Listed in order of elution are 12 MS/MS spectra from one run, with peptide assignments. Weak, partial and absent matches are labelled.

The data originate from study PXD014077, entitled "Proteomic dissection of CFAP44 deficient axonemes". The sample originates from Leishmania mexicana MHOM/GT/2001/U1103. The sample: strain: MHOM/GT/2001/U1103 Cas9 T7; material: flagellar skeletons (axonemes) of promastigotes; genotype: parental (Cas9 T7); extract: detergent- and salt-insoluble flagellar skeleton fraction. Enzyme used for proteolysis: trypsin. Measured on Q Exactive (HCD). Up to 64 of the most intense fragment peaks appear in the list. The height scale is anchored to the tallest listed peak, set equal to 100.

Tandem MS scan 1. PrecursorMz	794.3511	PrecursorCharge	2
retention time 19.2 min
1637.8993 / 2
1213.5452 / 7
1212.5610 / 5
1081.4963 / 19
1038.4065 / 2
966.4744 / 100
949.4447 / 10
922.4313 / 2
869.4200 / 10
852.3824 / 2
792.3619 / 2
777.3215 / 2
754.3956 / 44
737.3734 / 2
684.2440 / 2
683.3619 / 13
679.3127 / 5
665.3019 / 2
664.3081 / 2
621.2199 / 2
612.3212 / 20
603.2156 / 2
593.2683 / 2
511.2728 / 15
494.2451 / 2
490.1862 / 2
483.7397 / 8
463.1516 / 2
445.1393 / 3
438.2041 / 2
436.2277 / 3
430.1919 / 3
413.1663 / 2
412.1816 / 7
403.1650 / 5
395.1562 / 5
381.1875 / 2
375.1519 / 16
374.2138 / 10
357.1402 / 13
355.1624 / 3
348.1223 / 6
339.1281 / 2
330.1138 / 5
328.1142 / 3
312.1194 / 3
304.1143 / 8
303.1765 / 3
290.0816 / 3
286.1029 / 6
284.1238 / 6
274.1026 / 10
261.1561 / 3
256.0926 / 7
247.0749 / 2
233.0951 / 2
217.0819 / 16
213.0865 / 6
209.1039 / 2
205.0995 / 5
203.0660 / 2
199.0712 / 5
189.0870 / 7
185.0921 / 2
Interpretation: ASDTMDPDAATHAQR isolated at M+1
Confidence: 0.99
Identified fragments: 966.4744 y9 | 754.3956 y7 | 612.3212 y5 | 1081.4963 y10 | 217.0819 int DT | 375.1519 b4 | 511.2728 y4 | 357.1402 b4-H2O | 683.3619 y6 | 274.1026 b3 | 869.4200 y8 | 949.4447 y9-NH3 | 374.2138 y3 | 304.1143 int SDT | 483.7397 y9++ | 256.0926 b3-H2O | 189.0870 int DT-CO | 286.1029 int SDT-H2O | 348.1223 int DTM | 213.0865 int DP | 284.1238 int PDA | 330.1138 int DTM-H2O | 199.0712 int DT-H2O | 205.0995 int TM-CO | 303.1765 y2 | 355.1624 int PDAA | 328.1142 int DPD | 593.2683 int PDAATH | 203.0660 int SD | 247.0749 int MD | 737.3734 y7-NH3 | 381.1875 int AATH | 185.0921 int DP-CO | 233.0951 int TM | 463.1516 int DTMD | 494.2451 y4-NH3 | 621.2199 b6 | 209.1039 int HA

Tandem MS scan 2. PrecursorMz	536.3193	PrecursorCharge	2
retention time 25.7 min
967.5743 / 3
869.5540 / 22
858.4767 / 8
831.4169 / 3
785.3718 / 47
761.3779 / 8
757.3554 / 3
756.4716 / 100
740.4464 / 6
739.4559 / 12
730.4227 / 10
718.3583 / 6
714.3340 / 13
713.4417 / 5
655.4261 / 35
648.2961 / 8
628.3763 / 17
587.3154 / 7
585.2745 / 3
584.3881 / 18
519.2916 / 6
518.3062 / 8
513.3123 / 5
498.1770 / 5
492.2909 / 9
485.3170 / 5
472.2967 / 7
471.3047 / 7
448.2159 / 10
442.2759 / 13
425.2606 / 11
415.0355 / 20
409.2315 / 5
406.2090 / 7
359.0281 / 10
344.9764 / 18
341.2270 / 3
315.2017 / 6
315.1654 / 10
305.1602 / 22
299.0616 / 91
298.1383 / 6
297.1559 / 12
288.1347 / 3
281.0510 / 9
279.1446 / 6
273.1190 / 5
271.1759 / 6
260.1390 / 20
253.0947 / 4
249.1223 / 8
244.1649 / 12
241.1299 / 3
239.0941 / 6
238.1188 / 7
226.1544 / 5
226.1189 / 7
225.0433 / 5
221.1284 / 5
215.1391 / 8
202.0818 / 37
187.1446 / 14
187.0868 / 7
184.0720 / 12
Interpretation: NSITALRAPK isolated at M+1
Confidence: 0.99
Identified fragments: 756.4716 y7 | 202.0818 b2 | 655.4261 y6 | 869.5540 y8 | 584.3881 y5 | 442.2759 int TALR | 184.0720 b2-H2O | 297.1559 b3-H2O | 244.1649 y2 | 315.1654 b3 | 471.3047 y4 | 298.1383 b3-NH3 | 315.2017 y3 | 226.1544 y2-H2O | 341.2270 int ALR

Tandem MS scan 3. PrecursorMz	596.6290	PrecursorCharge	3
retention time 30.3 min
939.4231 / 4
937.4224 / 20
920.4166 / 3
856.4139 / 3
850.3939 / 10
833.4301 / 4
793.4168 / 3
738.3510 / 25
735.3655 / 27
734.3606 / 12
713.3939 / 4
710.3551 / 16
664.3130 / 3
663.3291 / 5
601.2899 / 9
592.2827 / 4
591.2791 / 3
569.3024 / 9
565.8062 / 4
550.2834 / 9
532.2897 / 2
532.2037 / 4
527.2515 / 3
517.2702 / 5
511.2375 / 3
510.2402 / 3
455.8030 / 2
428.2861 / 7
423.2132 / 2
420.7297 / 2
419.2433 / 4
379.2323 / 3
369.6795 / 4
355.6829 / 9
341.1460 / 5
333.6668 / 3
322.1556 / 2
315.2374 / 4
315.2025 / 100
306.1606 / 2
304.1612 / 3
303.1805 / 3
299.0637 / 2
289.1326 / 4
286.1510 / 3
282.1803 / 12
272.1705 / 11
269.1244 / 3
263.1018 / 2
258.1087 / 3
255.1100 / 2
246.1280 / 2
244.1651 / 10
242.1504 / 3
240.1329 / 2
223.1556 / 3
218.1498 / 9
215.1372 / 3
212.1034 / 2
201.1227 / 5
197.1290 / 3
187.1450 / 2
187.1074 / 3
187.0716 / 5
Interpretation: TVDREHISN(+0.98)GQMIMR
Confidence: 0.90
Identified fragments: 735.3655 y6 | 738.3510 b6 | 937.4224 y8 | 710.3551 a6 | 850.3939 y7 | 601.2899 b5 | 550.2834 y4 | 201.1227 b2 | 833.4301 b7-H2O | 289.1326 y2-NH3 | 419.2433 y3 | 369.6795 b6++ | 527.2515 b9++ | 306.1606 y2

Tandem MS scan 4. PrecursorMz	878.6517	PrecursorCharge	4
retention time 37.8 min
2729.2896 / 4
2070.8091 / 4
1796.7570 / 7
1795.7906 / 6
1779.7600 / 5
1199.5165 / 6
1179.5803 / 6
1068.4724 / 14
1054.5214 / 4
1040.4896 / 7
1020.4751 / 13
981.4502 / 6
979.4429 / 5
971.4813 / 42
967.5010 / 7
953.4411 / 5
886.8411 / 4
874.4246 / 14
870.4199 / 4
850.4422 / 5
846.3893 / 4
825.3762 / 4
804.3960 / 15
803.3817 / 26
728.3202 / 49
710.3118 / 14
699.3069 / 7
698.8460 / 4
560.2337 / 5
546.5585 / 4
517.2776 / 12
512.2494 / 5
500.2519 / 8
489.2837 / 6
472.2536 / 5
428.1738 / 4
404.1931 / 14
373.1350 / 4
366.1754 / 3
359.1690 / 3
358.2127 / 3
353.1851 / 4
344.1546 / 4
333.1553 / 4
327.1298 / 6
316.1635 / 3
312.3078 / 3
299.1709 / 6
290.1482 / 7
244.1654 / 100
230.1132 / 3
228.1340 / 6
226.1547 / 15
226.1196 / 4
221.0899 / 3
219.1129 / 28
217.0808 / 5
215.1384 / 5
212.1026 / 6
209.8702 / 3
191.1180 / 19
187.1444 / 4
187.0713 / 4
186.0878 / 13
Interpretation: AFANIYGTANGESSSPENSRDPN(+0.98)ASPAGGTQTDPK isolated at M+2
Confidence: 0.45
Next best: AFANIYGTANGESSSPEN(+0.98)SRDPNASPAGGTQTDPK isolated at M+2 [0.35]; another sequence or form [0.20]
Identified fragments under the best match: 244.1654 y2 | 971.4813 y10 | 219.1129 b2 | 803.3817 y8 | 191.1180 a2 | 226.1547 y2-H2O | 874.4246 y9 | 404.1931 b4 | 186.0878 int AN | 1020.4751 y20++ | 517.2776 b5 | 500.2519 b5-NH3 | 699.3069 int PENSRD | 290.1482 b3 | 489.2837 a5 | 299.1709 int ANI | 228.1340 int NI | 212.1026 int TQ-H2O | 512.2494 int PAGGTQ | 217.0808 int ES | 344.1546 int GTAN | 226.1196 int PAG | 187.0713 int GE | 333.1553 int FAN | 359.1690 int SRD | 230.1132 int TQ | 221.0899 int YG

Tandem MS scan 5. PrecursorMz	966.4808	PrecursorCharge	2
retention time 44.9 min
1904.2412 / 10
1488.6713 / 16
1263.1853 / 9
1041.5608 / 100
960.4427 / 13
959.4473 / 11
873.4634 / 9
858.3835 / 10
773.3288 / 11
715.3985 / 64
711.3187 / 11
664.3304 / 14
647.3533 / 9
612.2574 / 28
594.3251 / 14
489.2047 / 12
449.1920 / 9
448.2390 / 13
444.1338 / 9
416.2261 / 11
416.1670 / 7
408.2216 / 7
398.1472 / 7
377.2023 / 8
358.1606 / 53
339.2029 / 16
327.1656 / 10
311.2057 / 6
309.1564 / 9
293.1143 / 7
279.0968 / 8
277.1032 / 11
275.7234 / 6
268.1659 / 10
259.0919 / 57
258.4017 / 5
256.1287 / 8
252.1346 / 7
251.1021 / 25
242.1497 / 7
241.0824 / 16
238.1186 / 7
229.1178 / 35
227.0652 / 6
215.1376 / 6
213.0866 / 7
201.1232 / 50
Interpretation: DLEMSNTVPASAPAVATEK isolated at M+1
Confidence: 0.90
Identified fragments: 1041.5608 y11 | 715.3985 y7 | 358.1606 b3 | 201.1232 a2 | 229.1178 b2 | 339.2029 int APAV | 448.2390 y4 | 489.2047 b4 | 268.1659 int VPA | 327.1656 int PASA | 873.4634 y9 | 377.2023 y3 | 256.1287 int PAS | 242.1497 int AVA | 238.1186 int PAS-H2O

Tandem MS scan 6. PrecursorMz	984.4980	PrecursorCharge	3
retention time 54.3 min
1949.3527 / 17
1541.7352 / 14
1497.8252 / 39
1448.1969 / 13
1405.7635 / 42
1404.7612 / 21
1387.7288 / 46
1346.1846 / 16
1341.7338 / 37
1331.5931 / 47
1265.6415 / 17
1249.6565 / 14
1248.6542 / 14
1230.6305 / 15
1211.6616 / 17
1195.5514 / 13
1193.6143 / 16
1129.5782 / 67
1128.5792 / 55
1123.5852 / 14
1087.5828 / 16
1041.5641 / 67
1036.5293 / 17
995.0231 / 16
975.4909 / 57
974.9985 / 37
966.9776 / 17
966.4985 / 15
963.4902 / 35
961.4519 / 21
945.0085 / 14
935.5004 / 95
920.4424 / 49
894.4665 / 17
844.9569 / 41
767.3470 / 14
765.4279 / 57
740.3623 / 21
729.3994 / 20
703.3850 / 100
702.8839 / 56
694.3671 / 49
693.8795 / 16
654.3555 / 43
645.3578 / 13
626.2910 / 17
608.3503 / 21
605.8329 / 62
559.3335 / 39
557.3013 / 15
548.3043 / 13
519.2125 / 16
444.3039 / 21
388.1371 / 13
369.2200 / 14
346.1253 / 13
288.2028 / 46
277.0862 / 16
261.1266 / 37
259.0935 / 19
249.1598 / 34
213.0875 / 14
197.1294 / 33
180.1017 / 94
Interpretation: IM(+15.99)EEEELAETAPSVPPPPQTIDDLRR isolated at M+2
Confidence: 0.90
Identified fragments: 703.3850 y12++ iso1 | 605.8329 y10++ | 702.8839 y12++ | 694.3671 y12-NH3++ | 1387.7288 y12-NH3 | 654.3555 y11++ | 1405.7635 y12 iso1 | 559.3335 y4 | 261.1266 b2 | 197.1294 b2-CH4SO | 1404.7612 y12 | 444.3039 y3 | 995.0231 y18++ | 519.2125 b4 | 693.8795 y12-H2O++ | 557.3013 y9++ | 388.1371 int EEE | 645.3578 y11-H2O++ | 548.3043 y9-H2O++

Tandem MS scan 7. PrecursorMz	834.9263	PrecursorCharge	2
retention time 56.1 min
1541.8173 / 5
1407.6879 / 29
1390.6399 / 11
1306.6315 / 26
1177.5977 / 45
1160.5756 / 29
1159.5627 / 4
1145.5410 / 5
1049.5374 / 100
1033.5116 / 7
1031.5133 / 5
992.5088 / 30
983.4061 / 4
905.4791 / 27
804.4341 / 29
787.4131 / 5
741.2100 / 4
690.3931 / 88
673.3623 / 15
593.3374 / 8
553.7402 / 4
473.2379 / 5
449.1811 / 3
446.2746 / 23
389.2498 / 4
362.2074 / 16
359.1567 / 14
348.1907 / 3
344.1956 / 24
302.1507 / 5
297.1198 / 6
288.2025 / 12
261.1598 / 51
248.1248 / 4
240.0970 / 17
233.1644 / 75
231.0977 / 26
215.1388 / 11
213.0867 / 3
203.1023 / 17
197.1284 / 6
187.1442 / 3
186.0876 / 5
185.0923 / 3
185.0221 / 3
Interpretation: FLTEQGSTNPFGTLR isolated at M+1
Confidence: 0.99
Identified fragments: 1049.5374 y10 | 690.3931 y6 | 233.1644 a2 | 261.1598 b2 | 1177.5977 y11 | 992.5088 y9 | 804.4341 y7 | 1407.6879 y13 | 1160.5756 y11-NH3 | 905.4791 y8 | 1306.6315 y12 | 231.0977 int TE | 344.1956 b3-H2O | 446.2746 y4 | 203.1023 int TE-CO | 362.2074 b3 | 673.3623 y6-NH3 | 359.1567 int TEQ | 288.2025 y2 | 215.1388 int LT | 593.3374 y5 | 197.1284 int LT-H2O | 787.4131 y7-NH3 | 1031.5133 y10-H2O | 186.0876 int QG | 473.2379 b4-H2O | 302.1507 int PFG | 389.2498 y3 | 187.1442 int LT-CO | 213.0867 int TE-H2O

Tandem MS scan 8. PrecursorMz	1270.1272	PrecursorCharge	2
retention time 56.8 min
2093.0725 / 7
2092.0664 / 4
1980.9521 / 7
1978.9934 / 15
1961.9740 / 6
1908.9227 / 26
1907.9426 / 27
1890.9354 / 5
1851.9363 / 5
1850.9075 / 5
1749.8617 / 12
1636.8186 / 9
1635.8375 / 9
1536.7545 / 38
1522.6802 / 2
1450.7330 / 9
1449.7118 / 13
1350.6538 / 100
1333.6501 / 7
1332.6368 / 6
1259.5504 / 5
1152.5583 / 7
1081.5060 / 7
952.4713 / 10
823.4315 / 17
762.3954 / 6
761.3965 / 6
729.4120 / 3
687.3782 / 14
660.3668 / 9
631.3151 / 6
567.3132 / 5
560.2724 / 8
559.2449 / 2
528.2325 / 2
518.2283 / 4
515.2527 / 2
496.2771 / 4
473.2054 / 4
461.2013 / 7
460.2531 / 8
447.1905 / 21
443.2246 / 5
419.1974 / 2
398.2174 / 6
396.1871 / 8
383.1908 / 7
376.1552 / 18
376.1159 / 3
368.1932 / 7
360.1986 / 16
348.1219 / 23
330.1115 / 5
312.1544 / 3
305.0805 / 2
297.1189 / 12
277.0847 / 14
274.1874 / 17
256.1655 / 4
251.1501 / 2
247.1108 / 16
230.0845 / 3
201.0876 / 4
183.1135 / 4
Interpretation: VM(+15.99)EALAGTNVSVPTAEEYSLGEVR isolated at M+1
Confidence: 0.99
Identified fragments: 1350.6538 y12 | 1536.7545 y14 | 1907.9426 y18 | 348.1219 int M(+15.99)EA | 447.1905 b4 | 376.1552 b3 | 274.1874 y2 | 823.4315 y7 | 247.1108 b2 | 1978.9934 y19 | 277.0847 int M(+15.99)E | 1449.7118 y13 | 1749.8617 y16 | 952.4713 y8 | 1635.8375 y15 | 660.3668 y6 | 460.2531 y4 | 560.2724 b5 | 1333.6501 y12-NH3 | 2093.0725 y20 iso1 | 1152.5583 y10 | 383.1908 b4-CH4SO | 1081.5060 y9 | 631.3151 b6 | 1332.6368 y12-H2O | 1961.9740 y19-NH3 | 1890.9354 y18-NH3 | 330.1115 int M(+15.99)EA-H2O | 443.2246 y4-NH3 | 567.3132 b6-CH4SO | 1850.9075 y17 | 496.2771 b5-CH4SO | 256.1655 int ALA | 2092.0664 y20 | 183.1135 b2-CH4SO | 201.0876 int EA | 312.1544 b3-CH4SO | 528.2325 int PTAEE | 419.1974 a4

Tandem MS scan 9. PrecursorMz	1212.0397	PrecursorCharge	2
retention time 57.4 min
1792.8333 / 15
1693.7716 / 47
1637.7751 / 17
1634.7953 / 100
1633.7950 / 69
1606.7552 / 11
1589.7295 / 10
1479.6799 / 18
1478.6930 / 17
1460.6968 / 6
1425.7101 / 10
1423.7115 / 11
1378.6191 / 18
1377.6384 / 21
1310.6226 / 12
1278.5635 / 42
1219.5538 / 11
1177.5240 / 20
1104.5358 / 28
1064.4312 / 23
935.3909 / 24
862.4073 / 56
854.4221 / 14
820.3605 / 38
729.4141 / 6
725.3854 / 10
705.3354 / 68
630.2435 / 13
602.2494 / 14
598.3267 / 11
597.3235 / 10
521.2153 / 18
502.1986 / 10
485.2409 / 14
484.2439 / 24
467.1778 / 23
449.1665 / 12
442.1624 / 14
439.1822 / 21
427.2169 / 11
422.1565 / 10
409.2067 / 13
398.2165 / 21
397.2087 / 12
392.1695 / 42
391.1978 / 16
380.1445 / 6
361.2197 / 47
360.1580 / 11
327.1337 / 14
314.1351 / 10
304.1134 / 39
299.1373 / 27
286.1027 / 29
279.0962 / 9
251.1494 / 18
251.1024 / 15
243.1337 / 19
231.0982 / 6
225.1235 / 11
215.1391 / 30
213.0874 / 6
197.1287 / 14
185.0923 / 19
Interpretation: STDYYVSQTVTLEDDAIEGC(+57.02)R isolated at M+1
Confidence: 0.99
Identified fragments: 705.3354 y6 | 1693.7716 y15 | 392.1695 y3 | 1278.5635 y11 | 304.1134 b3 | 820.3605 y7 | 286.1027 b3-H2O | 935.3909 y8 | 467.1778 b4 | 1064.4312 y9 | 1377.6384 y12 | 439.1822 a4 | 1177.5240 y10 | 521.2153 y4 | 1478.6930 y13 | 1792.8333 y16 | 602.2494 a5 | 442.1624 int DYY | 630.2435 b5 | 449.1665 b4-H2O | 1606.7552 y14 | 1589.7295 y14-NH3 | 380.1445 int TDY

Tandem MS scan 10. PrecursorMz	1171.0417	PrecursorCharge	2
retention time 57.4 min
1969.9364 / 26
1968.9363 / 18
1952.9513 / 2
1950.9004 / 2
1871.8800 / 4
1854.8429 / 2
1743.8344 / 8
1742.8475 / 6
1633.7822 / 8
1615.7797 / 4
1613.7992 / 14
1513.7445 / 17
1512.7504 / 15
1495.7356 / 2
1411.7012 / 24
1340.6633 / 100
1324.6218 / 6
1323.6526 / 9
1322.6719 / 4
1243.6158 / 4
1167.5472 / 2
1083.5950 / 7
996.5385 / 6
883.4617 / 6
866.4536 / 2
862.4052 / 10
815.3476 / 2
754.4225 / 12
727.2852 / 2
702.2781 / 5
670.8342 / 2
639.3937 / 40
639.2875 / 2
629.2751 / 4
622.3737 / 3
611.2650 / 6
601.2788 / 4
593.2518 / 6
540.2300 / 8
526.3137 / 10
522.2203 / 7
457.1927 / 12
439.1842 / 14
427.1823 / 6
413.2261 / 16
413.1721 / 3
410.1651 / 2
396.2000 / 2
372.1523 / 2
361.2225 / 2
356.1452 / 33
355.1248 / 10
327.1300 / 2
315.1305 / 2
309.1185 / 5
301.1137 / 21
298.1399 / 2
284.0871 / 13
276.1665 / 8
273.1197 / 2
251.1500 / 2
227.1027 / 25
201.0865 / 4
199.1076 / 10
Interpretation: GNEAPEETTAPC(+57.02)SLEDLLHTR isolated at M+1
Confidence: 0.99
Identified fragments: 1340.6633 y11 | 639.3937 y5 | 356.1452 int PEE | 1969.9364 y17 iso1 | 227.1027 int PE | 1411.7012 y12 | 301.1137 b3 | 1968.9363 y17 | 1513.7445 y13 iso1 | 413.2261 y3 | 1512.7504 y13 | 1613.7992 y14 | 284.0871 b3-NH3 | 754.4225 y6 | 457.1927 int PEET | 199.1076 int PE-CO | 526.3137 y4 | 355.1248 b4-NH3 | 276.1665 y2 | 427.1823 int EAPE | 996.5385 y8 | 883.4617 y7 | 1742.8475 y15 | 702.2781 int PC(+57.02)SLED | 1243.6158 y10 | 629.2751 int PEETTA | 201.0865 int EA | 1871.8800 y16 | 622.3737 y5-NH3 | 396.2000 y3-NH3 | 372.1523 b4 | 1495.7356 y13-NH3 | 251.1500 int LH | 670.8342 y11++ | 298.1399 int EAP | 273.1197 a3 | 727.2852 b7 | 1854.8429 y16-NH3 | 315.1305 int NEA

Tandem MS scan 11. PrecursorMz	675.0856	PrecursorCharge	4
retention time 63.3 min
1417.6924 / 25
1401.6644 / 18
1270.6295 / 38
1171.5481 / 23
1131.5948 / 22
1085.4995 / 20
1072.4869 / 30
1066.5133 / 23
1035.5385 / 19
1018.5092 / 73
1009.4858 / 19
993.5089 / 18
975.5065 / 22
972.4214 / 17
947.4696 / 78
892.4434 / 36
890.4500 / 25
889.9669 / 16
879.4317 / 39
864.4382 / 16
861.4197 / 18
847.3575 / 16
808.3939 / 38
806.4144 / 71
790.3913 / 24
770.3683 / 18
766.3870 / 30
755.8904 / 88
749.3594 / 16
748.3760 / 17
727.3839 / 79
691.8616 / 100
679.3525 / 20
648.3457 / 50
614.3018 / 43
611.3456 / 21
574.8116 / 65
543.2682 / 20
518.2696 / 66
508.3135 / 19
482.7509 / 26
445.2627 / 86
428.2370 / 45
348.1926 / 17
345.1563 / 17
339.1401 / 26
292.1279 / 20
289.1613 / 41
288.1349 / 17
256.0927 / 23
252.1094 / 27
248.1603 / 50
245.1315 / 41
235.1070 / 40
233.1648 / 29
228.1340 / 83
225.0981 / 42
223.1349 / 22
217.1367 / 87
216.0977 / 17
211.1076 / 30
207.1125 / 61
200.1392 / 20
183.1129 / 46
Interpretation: none found

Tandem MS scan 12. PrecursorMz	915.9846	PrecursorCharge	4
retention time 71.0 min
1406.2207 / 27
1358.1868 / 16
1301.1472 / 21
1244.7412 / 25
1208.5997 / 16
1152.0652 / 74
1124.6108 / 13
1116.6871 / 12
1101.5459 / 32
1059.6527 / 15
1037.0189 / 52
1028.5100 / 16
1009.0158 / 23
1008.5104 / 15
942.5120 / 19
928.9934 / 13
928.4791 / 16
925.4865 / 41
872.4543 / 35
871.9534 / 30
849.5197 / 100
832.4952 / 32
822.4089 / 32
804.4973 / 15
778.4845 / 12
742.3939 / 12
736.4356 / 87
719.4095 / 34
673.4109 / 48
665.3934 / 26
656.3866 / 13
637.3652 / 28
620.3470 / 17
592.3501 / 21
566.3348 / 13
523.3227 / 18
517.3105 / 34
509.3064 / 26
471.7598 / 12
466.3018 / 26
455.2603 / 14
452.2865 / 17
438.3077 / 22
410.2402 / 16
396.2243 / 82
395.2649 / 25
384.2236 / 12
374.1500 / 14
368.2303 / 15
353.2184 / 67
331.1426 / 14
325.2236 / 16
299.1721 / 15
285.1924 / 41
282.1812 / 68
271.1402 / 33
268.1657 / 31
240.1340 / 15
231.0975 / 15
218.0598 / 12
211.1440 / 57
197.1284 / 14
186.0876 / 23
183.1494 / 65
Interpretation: APLAIGNVLPLGQITEGC(+57.02)IVC(+57.02)NVEAKPGDRGTLAR isolated at M+1
Confidence: 0.95
Identified fragments: 849.5197 b9 | 736.4356 b8 | 396.2243 int PLGQ | 1152.0652 y21++ | 282.1812 b3 | 353.2184 b4 | 183.1494 int PL-CO | 211.1440 int PL | 1037.0189 y19++ | 673.4109 y6 | 925.4865 y9-NH3 | 872.4543 y16++ iso1 | 517.3105 y5 | 719.4095 b8-NH3 | 271.1402 int GNV | 822.4089 y15++ | 1101.5459 y20++ | 832.4952 b9-NH3 | 268.1657 int PLG | 871.9534 y16++ | 637.3652 b7 | 1406.2207 y26++ | 466.3018 b5 | 509.3064 int PLGQI | 1244.7412 b13 | 395.2649 int PLAI | 186.0876 int GQ | 1009.0158 y18++ iso1 | 438.3077 a5 | 1301.1472 y24++ | 942.5120 y9 | 523.3227 b6 | 452.2865 int PLAIG | 620.3470 b7-NH3 | 325.2236 a4 | 1208.5997 y22++ | 1028.5100 y19-NH3++ | 1008.5104 y18++ | 1059.6527 b11 | 231.0975 int TE | 299.1721 int LGQ | 331.1426 int GC(+57.02)I | 374.1500 int VC(+57.02)N | 656.3866 y6-NH3 | 1124.6108 y11-NH3 | 384.2236 int IGNV | 1116.6871 b12 | 742.3939 y14++ | 218.0598 int GC(+57.02) | 471.7598 y9++